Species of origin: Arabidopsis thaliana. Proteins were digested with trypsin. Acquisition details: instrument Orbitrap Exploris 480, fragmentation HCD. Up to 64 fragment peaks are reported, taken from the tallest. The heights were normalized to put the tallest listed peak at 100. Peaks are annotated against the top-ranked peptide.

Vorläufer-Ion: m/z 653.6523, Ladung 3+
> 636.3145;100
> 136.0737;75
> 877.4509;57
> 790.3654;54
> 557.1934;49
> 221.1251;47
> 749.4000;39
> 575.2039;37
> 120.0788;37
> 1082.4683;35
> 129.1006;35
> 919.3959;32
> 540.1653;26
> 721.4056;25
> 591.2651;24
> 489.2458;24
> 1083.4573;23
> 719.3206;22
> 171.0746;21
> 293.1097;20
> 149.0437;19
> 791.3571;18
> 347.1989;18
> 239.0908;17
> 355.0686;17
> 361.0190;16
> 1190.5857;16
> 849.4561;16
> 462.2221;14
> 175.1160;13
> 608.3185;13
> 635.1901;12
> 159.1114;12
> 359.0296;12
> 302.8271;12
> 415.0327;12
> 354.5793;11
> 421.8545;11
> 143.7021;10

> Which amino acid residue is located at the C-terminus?
R (arginine).

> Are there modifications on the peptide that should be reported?
No modification to report.

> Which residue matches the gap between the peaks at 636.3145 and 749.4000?
Observed difference: 113.0855. Matching residue: leucine or isoleucine (L/I). Residue mass: 113.0841.

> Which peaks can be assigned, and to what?
y1 (175.12); y3 (347.20); y4 (462.22); y5 (591.27); y6 (719.32); y7 (790.37); y8 (919.40); y9 (1082.47); b4 (489.25); b5 (636.31); b6 (749.40); b7 (877.45); a5 (608.32); a6 (721.41); a7 (849.46); YE internal (293.11); immonium F (120.08); immonium Y (136.07)

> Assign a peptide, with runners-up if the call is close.
1) RNFAFIQYEAQEDATR	99%

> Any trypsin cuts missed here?
1 in total, after R1.

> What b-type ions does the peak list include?
b4, b5, b6 and b7.

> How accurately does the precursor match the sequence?
The calculated value is m/z 653.6500, and the resulting error is +3.5 ppm.